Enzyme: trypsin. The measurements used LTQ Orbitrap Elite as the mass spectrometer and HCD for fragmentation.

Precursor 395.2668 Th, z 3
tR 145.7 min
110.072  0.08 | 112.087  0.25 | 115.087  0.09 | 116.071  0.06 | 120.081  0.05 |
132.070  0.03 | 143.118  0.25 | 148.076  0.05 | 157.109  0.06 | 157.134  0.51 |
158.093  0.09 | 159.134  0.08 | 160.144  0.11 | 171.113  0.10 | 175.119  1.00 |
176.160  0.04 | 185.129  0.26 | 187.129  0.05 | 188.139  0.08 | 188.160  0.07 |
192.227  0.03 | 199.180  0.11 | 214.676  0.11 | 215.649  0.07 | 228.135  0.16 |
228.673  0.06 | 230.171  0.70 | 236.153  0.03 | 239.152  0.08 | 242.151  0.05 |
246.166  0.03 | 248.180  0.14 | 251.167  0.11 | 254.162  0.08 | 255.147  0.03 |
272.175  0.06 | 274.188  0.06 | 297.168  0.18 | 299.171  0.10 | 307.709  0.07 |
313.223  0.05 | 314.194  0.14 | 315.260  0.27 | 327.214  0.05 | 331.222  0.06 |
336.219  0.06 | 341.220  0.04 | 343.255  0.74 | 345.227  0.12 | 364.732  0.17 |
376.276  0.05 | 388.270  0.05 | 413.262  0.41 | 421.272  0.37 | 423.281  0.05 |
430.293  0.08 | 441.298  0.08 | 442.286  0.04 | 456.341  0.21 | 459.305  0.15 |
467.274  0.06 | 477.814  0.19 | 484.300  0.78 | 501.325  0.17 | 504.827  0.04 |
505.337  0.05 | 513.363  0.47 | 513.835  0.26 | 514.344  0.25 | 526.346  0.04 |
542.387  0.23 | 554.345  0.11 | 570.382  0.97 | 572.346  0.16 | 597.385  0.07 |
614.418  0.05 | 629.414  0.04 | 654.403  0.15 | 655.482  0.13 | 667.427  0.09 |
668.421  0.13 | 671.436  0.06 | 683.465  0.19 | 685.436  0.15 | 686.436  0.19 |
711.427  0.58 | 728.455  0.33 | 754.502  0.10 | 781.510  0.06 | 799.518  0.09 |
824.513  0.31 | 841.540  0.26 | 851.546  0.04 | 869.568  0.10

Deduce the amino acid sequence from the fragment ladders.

Precursor m/z = 395.2668, charge = 3+, neutral mass = 1182.779 Da.

y ladder (C-terminus first), start = water + proton (19.018):
y1 175.119: +156.101 = R
y2 331.222: +156.103 = R
y3 430.293: +99.071 = V
y4 501.325: +71.032 = A
y5 614.418: +113.093 = L/I
y6 671.436: +57.018 = G
y7 728.455: +57.019 = G
y8 841.540: +113.085 = L/I
Spacing between the final y ion and MH+: 342.25 = L/I with the terminal +229.16

The b series is read from the N-terminus and starts from a proton (1.007):
b1 343.255: +342.248 = L/I with the terminal +229.16
b2 456.341: +113.086 = L/I
b3 513.363: +57.022 = G
b4 570.382: +57.019 = G
b5 683.465: +113.083 = L/I
b6 754.502: +71.037 = A
Remainder from the last b ion to MH+ minus water: 411.27 = a stretch that the mass alone does not identify

Assigned peptide [+229.1629]-LLGGLAVRR, theoretical mass 1182.776 Da. Telling L from I takes more than these masses.

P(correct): 0.99
Annotation: 112.087 (immonium R-17), 143.118 (int. LG-28), 157.109 (y(1)-18), 157.134 (int. LA-28), 158.093 (y(1)-17), 171.113 (int. LG), 175.119 (y(1)), 185.129 (int. LA), 215.649 (y(3)^2+), 228.135 (int. LGG), 230.171 (tag ion), 242.151 (int. GLA), 251.167 (y(4)^2+), 299.171 (int. GGLA), 307.709 (y(5)^2+), 314.194 (y(2)-17), 315.260 (a(1)), 327.214 (int. AVR), 331.222 (y(2)), 336.219 (y(6)^2+), 341.220 (int. LGGL), 343.255 (b(1)), 364.732 (y(7)^2+), 413.262 (y(3)-17), 421.272 (y(8)^2+), 430.293 (y(3)), 456.341 (b(2)), 484.300 (y(4)-17), 501.325 (y(4)), 505.337 (b(8)^2+), 513.363 (b(3)), 542.387 (a(4)), 570.382 (b(4)), 597.385 (y(5)-17), 614.418 (y(5)), 654.403 (y(6)-17), 671.436 (y(6)), 683.465 (b(5)), 711.427 (y(7)-17), 728.455 (y(7)), 754.502 (b(6)), 824.513 (y(8)-17), 841.540 (y(8))